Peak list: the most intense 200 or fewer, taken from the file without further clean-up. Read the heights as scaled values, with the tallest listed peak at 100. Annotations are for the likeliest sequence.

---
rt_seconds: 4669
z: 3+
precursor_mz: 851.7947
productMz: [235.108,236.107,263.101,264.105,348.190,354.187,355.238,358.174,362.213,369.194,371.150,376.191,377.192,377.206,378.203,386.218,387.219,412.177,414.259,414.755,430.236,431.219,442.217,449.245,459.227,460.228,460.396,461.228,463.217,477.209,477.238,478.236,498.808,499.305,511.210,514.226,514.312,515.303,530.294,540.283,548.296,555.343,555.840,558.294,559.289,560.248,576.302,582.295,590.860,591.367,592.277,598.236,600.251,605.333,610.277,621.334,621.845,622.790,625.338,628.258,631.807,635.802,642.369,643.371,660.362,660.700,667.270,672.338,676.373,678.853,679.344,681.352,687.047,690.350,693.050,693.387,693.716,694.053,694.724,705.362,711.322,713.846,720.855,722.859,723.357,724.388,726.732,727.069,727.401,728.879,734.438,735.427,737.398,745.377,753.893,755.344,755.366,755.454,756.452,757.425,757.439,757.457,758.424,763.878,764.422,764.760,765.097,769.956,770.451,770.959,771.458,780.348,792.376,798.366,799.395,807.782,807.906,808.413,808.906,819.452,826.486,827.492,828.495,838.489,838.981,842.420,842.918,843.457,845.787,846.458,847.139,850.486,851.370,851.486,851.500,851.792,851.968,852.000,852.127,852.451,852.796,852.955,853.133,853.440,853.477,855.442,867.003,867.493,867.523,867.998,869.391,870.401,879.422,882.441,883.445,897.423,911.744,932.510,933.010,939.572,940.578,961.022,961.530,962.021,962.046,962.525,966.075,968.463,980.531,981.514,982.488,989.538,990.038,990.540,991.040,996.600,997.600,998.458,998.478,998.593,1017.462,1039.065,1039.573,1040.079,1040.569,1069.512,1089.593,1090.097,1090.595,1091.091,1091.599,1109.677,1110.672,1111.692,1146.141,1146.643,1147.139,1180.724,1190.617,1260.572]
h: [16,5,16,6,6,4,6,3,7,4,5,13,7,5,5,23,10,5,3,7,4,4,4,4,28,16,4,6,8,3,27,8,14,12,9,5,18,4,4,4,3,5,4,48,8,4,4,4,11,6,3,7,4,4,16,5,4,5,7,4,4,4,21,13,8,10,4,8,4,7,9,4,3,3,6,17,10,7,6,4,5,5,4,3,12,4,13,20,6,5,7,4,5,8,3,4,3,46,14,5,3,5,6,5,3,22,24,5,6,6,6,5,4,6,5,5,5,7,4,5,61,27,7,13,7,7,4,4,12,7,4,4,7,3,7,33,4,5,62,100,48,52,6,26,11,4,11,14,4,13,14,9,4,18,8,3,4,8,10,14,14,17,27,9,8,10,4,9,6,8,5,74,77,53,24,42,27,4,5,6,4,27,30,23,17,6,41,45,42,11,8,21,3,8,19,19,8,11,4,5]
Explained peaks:
  235.108 a2
  263.101 b2
  264.105 b2 iso1
  348.190 a3
  358.174 b3-H2O
  369.194 y3-NH3
  376.191 b3
  377.192 b3 iso1
  386.218 y3
  387.219 y3 iso1
  459.227 b4-H2O
  460.228 b4-H2O iso1
  461.228 b4-H2O iso2
  477.238 b4
  498.808 y9++
  499.305 y9++ iso1
  514.312 y4
  555.343 y10++
  555.840 y10++ iso1
  558.294 b5-H2O
  576.302 b5
  590.860 y11++
  591.367 y11++ iso1
  625.338 y5-NH3
  642.369 y5
  643.371 y5 iso1
  672.338 b7-H2O
  690.350 b7
  713.846 b15-H2O++
  722.859 b15++
  726.732 y22+++
  727.069 y22+++ iso1
  727.401 y22+++ iso2
  734.438 y14++
  755.454 y6
  756.452 y6 iso1
  757.457 y6 iso2
  769.956 y15++
  770.451 y15++ iso1
  770.959 y15++ iso2
  771.458 y15++ iso3
  807.906 b17++
  808.413 b17++ iso1
  826.486 y7
  827.492 y7 iso1
  828.495 y7 iso2
  838.489 y16++
  845.787 precursor-H2O+++
  851.792 precursor+++
  852.127 precursor+++ iso1
  855.442 b18-H2O++
  867.003 y17++
  932.510 y18++
  933.010 y18++ iso1
  939.572 y8
  940.578 y8 iso1
  961.022 y19++
  961.530 y19++ iso1
  980.531 y20-H2O++
  989.538 y20++
  990.038 y20++ iso1
  990.540 y20++ iso2
  991.040 y20++ iso3
  996.600 y9
  997.600 y9 iso1
  1039.065 y21++
  1039.573 y21++ iso1
  1040.079 y21++ iso2
  1089.593 y22++
  1090.097 y22++ iso1
  1090.595 y22++ iso2
  1091.091 y22++ iso3
  1109.677 y10
  1110.672 y10 iso1
  1146.141 y23++
  1146.643 y23++ iso1
  1147.139 y23++ iso2
  1180.724 y11
  1260.572 b13
Proposed sequence: DFLTVGGMGHASSIALGIAIQKPNR, 99%
Mods: none
Molecular formula: C112H185N33O33S
Mass error: +3.5 ppm
Backbone bonds with an ion: 20 of 24
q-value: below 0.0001
Residues the ladder does not order: D1-F2, P23-R25

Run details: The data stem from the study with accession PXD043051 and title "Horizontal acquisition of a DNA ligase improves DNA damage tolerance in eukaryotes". Biological source: Adineta vaga. Bdelloid rotifer Adineta vaga was exposed to X-ray radiation and its soluble proteome was compared with non-irradiated animals at several times after irradiation. The aim was to find proteins induced by ionizing radiation, such as a horizontally acquired DNA ligase. Recorded for this sample: material: whole animal soluble protein extract. Peptides were generated by digestion with trypsin. Instrument = timsTOF Pro.